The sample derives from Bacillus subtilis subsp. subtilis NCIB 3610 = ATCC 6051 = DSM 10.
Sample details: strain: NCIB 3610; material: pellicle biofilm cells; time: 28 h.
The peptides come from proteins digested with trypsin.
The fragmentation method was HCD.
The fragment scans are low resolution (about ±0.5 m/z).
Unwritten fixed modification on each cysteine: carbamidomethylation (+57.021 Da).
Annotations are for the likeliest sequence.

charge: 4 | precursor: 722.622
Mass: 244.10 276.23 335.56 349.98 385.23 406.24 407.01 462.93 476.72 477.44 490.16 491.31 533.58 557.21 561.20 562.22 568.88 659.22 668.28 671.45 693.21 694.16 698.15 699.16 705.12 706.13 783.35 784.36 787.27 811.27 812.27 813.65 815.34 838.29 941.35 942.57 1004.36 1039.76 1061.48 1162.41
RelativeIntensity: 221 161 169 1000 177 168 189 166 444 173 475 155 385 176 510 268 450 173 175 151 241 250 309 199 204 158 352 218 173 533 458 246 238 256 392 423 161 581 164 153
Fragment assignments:
385.23 → y3
941.35 → y9
705.12 → y13++
693.21 → y20+++
490.16 → b4
561.20 → b5
698.15 → b6
349.98 → b6++
811.27 → b7
406.24 → b7++
813.65 → b15++
491.31 → b4 M+1
Best hit: RAFDAHLPPGSEAEFHLAPAVFAAHTK
Posterior probability: 90%
Runners-up: n/a
Mods: none
Protein: N-acetyl-S-alkylcysteine monooxygenase (cmoO, O34846)
Protein positions: 205-231